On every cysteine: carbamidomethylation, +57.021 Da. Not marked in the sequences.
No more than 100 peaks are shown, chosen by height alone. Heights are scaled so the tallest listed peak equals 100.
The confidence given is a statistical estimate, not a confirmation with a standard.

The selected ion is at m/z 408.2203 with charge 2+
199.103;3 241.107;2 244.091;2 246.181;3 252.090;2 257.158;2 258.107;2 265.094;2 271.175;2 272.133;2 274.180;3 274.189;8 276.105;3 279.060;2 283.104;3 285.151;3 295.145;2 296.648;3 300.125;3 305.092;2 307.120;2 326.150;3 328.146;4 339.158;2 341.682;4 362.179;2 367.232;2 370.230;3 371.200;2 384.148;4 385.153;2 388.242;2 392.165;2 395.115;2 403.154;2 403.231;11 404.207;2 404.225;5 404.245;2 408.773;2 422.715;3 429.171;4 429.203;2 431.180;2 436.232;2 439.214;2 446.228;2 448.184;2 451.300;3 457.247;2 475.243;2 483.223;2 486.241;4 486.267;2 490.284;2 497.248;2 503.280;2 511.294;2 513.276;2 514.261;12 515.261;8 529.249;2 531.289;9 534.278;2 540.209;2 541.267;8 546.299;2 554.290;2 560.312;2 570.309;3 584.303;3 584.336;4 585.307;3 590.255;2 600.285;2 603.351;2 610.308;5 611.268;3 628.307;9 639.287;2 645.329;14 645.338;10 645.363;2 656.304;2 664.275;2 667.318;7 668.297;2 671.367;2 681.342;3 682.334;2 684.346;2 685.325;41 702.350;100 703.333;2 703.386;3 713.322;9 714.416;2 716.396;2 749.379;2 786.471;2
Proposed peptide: LGNQEVR, probability 0.99
Mods: none | Elemental formula: C33H58N12O12 | Monoisotopic mass: 814.4297 Da | Mass error: -4.5 ppm | Neutral mass: 814.426 Da | Termini: one end was not made by the enzyme | Order taken from the database: V6-R7
Assignments: y2 at 274.189, y3 at 403.231, y4 at 531.289, y5 at 645.329, y6 at 702.350, b3 at 285.151, y4-H2O at 513.276, y4-NH3 at 514.261, y5-NH3 at 628.307, y6-H2O at 684.346, y6-NH3 at 685.325, a3 at 257.158, int. QE at 258.107, int. GNQE at 429.171, y4-NH3 isotope at 515.261

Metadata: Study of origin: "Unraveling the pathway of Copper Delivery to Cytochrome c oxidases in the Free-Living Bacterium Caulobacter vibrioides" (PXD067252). The sample was sourced from Caulobacter vibrioides NA1000. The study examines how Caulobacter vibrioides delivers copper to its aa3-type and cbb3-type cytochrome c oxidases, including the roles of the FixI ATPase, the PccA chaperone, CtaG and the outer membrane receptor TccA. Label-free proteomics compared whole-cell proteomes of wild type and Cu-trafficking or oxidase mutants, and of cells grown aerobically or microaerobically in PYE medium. Digestion enzyme: trypsin. Recorded on timsTOF Pro.